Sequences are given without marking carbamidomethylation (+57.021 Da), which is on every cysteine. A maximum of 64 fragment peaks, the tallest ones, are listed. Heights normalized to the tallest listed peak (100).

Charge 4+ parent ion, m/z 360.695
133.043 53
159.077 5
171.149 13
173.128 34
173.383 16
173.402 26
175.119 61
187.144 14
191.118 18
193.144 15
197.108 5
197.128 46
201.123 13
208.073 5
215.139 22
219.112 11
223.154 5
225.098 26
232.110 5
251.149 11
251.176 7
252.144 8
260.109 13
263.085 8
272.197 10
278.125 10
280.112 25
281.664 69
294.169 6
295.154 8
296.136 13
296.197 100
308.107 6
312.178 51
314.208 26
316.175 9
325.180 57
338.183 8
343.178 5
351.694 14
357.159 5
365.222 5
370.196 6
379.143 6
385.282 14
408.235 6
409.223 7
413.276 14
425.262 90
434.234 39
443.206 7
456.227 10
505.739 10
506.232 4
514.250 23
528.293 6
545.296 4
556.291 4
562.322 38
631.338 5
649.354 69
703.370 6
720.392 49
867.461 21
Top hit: LTVVCFASHLHR (prob. 99%)
PTMs: only the fixed ones | Calculated mass: 1438.7503 Da | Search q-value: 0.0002 | Source protein: Ribonuclease J 1 (rnjA, A0A0D8FVU2) | Taxon: Ferrimicrobium acidiphilum | Residues the ladder does not order: L1-T2
Fragment assignments: 175.119 (y1) | 312.178 (y2) | 425.262 (y3) | 562.322 (y4) | 281.664 (y4++) | 649.354 (y5) | 325.180 (y5++) | 720.392 (y6) | 867.461 (y7) | 434.234 (y7++) | 514.250 (y8++) | 215.139 (b2) | 314.208 (b3) | 413.276 (b4) | 294.169 (y2-H2O) | 295.154 (y2-NH3) | 408.235 (y3-NH3) | 545.296 (y4-NH3) | 631.338 (y5-H2O) | 316.175 (y5-H2O++) | 703.370 (y6-NH3) | 351.694 (y6-H2O++) | 505.739 (y8-NH3++) | 197.128 (b2-H2O) | 296.197 (b3-H2O) | 187.144 (a2) | 385.282 (a4) | 159.077 (internal AS) | 173.128 (internal TV-CO) | 191.118 (internal FA-CO) | 201.123 (internal TV) | 219.112 (internal FA) | 223.154 (internal HL-CO) | 225.098 (internal SH) | 251.149 (internal HL) | 278.125 (internal ASH-H2O) | 280.112 (internal CF-CO) | 296.136 (internal ASH) | 308.107 (internal CF) | 338.183 (internal SHL) | 379.143 (internal CFA) | 443.206 (internal FASH) | 133.043 (immonium C(cam))

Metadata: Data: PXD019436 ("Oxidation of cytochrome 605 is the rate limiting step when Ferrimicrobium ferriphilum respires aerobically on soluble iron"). Sample organism: Ferrimicrobium acidiphilum DSM 19497. Recorded for this sample: run type: fraction series; strain: DSM 19497; material: cells; fraction: basic reverse phase fraction 03. The protein sample was treated with trypsin for digestion. Peptides were fragmented with HCD and the spectra were recorded on Orbitrap Fusion.